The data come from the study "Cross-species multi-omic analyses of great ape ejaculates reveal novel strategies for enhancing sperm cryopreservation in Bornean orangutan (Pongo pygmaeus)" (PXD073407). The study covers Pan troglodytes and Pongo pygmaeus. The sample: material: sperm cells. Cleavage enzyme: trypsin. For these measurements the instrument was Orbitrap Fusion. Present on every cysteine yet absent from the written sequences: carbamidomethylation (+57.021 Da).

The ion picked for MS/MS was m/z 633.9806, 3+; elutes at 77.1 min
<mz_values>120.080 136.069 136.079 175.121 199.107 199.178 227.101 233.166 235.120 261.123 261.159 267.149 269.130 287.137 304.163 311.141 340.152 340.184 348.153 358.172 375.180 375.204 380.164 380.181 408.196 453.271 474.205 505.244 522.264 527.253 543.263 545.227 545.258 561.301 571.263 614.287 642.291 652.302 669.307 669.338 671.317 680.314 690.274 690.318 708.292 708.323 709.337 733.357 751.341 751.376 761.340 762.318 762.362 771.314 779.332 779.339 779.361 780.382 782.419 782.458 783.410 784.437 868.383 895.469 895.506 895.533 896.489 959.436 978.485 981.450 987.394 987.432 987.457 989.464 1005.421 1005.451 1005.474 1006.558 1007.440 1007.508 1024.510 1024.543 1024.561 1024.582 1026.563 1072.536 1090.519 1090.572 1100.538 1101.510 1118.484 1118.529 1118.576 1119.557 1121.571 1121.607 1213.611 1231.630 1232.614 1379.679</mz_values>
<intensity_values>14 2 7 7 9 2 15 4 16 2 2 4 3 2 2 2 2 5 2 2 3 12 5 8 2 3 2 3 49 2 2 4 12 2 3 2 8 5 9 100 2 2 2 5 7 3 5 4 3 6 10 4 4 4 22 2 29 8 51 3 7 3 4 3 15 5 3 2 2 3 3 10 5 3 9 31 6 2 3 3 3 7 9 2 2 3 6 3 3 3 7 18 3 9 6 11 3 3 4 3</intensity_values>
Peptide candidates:
1) HPYFYAPELLFFAER: near certain, 99%
Modified residues: none
Elemental formula: C95H126N20O22
Error: -8.2 ppm
Matched intensity: 63%
Bonds covered: 12 of 14
Neutral mass: 1898.920 Da
Order taken from the database: H1-P2, Y3-F4
Identified fragments:
immonium F 120.080
y1 175.121
int. PE-CO 199.107
int. PE 227.101
int. LF-CO 233.166
b2 235.120
int. PY 261.123
int. LF 261.159
y2-NH3 287.137
y2 304.163
int. YF 311.141
y3-NH3 358.172
y3 375.204
int. PYF 408.196
int. PELL 453.271
int. YFY 474.205
y4-NH3 505.244
y4 522.264
b4 545.258
y9++ 561.301
int. PYFYA 642.291
y5-NH3 652.302
y5 669.338
b5 708.323
b6-H2O 761.340
b6 779.361
y6 782.419
y7 895.506
b8-H2O 987.432
b8 1005.451
y8-NH3 1007.508
y8 1024.543
b9-H2O 1100.538
b9 1118.529
y9 1121.607
b10-H2O 1213.611
b10 1231.630